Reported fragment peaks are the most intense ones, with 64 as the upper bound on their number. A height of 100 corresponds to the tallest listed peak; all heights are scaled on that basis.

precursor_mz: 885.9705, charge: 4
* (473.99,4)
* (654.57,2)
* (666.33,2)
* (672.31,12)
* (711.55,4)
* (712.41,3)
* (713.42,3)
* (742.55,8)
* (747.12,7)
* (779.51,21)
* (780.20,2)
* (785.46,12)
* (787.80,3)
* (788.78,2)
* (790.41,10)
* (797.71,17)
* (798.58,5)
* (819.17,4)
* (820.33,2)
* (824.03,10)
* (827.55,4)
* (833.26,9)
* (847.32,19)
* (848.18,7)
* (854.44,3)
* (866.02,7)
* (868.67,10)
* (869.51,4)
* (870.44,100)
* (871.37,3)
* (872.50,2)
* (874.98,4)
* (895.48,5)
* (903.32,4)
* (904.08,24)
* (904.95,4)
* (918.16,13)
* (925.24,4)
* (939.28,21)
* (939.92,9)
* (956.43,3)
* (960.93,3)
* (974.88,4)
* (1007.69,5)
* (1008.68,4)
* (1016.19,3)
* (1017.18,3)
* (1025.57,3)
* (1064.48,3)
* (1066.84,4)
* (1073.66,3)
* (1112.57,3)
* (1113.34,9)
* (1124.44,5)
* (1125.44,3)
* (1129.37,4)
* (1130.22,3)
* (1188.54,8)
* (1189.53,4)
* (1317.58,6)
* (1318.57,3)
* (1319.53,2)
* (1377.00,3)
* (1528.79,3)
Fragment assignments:
| m/z | ion |
|---|---|
| 870.44 | b6-NH3 |
| 939.28 | y13²⁺ |
| 847.32 | y11²⁺ |
| 797.71 | y10²⁺ |
| 918.16 | y21³⁺ |
| 785.46 | y17³⁺ |
| 672.31 | y14³⁺ |
| 790.41 | b5 |
| 824.03 | b13-H2O²⁺ |
| 868.67 | b14²⁺ |
| 833.26 | b13²⁺ |
| 742.55 | y16³⁺ |
| 1188.54 | b9 |
| 1317.58 | b10 |
| 1007.69 | y14²⁺ |
| 1189.53 | b9 13C |
| 1073.66 | b8 |
| 1318.57 | b10 13C |
| 1112.57 | y16²⁺ |
| 871.37 | b6-NH3 13C |
Hits: {"(tmt)-DGQM(ox)LPGEDEPLHALVTANTMENVK(tmt)K(tmt)": 0.99}
Modified residues: a TMT 6/10/11-plex tag on the N-terminus, oxidation on M4, a TMT 6/10/11-plex tag on K25 and a TMT 6/10/11-plex tag on K26; Molecular formula: C144[13C]12H257N36[15N]3O49S2; Intensity explained: 57%; Bonds covered: 9 of 25; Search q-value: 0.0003; Protein match: Splicing factor 1 (SF1, Q15637); Protein positions: 192-217; Neutral mass: 3539.853 Da

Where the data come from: Source species: Homo sapiens. Conditions of this sample: fraction: 2. The peptides result from digestion with trypsin. Mass spectrometer: Orbitrap Fusion Lumos. Fragmentation method: CID. Fragment tolerance: 0.5 m/z.